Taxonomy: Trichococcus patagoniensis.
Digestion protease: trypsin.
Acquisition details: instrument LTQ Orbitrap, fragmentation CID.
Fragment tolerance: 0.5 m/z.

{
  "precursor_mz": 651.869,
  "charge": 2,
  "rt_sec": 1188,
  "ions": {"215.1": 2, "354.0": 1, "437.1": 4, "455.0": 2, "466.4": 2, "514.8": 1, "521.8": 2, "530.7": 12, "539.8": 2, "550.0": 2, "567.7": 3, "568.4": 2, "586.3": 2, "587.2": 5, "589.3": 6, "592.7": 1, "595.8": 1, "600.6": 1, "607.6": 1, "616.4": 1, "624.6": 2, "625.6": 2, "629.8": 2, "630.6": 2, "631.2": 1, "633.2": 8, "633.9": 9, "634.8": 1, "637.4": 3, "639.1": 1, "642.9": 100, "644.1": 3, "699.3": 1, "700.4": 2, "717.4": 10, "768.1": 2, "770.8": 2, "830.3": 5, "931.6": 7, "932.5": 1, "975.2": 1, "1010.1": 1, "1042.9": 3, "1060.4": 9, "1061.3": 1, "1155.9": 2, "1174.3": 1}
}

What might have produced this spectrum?
EIETIQNSLKK - 99%

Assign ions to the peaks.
{"b4-H2O": 455.0, "y9-H2O 2+": 521.8, "y9 2+": 530.7, "b5-H2O": 568.4, "b5": 586.3, "y10 2+": 587.2, "y5": 589.3, "p-H2O 2+": 642.9, "y6-NH3": 700.4, "y6": 717.4, "y7": 830.3, "y8": 931.6, "y8 13C": 932.5, "y9": 1060.4, "y9 13C": 1061.3}

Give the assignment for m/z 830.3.
The ion at m/z 830.3 is y7, corresponding to the last 7 residues (IQNSLKK), charge 1+.

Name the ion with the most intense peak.
At m/z 642.9 the ion is p-H2O 2+, which denotes the whole peptide after loss of water.

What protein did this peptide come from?
Chromosomal replication initiator protein DnaA (dnaA, A0A2T5IIL0), residues 433 to 443.

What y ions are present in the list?
y5, y6, y7, y8, y9 and y10.